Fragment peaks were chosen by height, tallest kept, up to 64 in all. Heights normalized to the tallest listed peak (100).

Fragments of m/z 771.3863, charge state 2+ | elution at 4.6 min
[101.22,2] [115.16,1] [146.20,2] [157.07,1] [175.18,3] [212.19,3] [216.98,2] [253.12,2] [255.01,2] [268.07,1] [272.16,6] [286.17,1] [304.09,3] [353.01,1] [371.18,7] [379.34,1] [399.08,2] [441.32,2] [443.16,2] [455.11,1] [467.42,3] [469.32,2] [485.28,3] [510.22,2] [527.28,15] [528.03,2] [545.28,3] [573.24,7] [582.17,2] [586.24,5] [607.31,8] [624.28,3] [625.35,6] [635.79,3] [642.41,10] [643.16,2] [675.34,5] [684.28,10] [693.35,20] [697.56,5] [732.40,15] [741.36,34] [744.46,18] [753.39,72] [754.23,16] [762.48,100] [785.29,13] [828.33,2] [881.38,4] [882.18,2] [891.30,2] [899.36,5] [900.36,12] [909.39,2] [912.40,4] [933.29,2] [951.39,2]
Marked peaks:
| m/z | ion |
|---|---|
| 175.18 | y1 +R |
| 272.16 | y2 +P |
| 371.18 | y3 +V |
| 527.28 | y4 +R |
| 642.41 | y5 +D |
| 485.28 | y8++ +PDD |
| 304.09 | b3 +ESS |
| 573.24 | b5 +LR |
| 785.29 | b7 +PD |
| 900.36 | b8 +D |
| 586.24 | b10++ +DR |
| 635.79 | b11++ +V |
| 684.28 | b12++ +P |
| 510.22 | y4-NH3 |
| 624.28 | y5-H2O |
| 625.35 | y5-NH3 |
| 399.08 | b4-H2O |
| 545.28 | a5 |
| 762.48 | prec-H2O++ |
Best candidate: ESSLRPDDDRVPR
ID confidence: 0.99
Also possible: none
PTMs: none; Molecular formula: C62H104N22O24; Calculated mass: 1540.7594 Da; Matched intensity: 45%; Bonds covered: 8 of 12; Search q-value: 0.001; Order taken from the database: E1-S3, L4-R5, P6-D7

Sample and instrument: Proteins were proteolysed with trypsin. Recorded on Orbitrap Fusion Lumos. Expect fragment mass errors of up to 0.5 m/z.